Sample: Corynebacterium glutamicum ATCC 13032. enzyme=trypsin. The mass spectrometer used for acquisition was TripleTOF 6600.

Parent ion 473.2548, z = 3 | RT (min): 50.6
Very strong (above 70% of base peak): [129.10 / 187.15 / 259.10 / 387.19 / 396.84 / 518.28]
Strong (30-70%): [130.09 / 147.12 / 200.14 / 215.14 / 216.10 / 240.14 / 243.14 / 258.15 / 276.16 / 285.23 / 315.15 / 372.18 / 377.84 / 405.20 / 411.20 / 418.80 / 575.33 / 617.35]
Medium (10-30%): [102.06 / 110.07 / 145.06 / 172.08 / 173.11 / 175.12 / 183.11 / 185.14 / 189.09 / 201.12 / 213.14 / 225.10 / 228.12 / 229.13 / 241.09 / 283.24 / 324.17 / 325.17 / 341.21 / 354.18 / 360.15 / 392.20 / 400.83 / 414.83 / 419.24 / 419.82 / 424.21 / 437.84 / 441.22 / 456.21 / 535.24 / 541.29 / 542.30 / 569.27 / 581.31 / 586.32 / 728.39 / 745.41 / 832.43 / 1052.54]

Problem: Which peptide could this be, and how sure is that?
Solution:
1. ITSGNLSQVIEEK 99%

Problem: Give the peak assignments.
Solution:
147.12  y1 +K
276.16  y2 +E
405.20  y3 +E
518.28  y4 +I
617.35  y5 +V
745.41  y6 +Q
832.43  y7 +S
215.14  b2 +IT
586.32  b6
129.10  y1-18
130.09  y1-17
258.15  y2-18
387.19  y3-18
728.39  y6-17
456.21  b5-17
187.15  a2
360.15  internal TSGN
102.06  imm(E)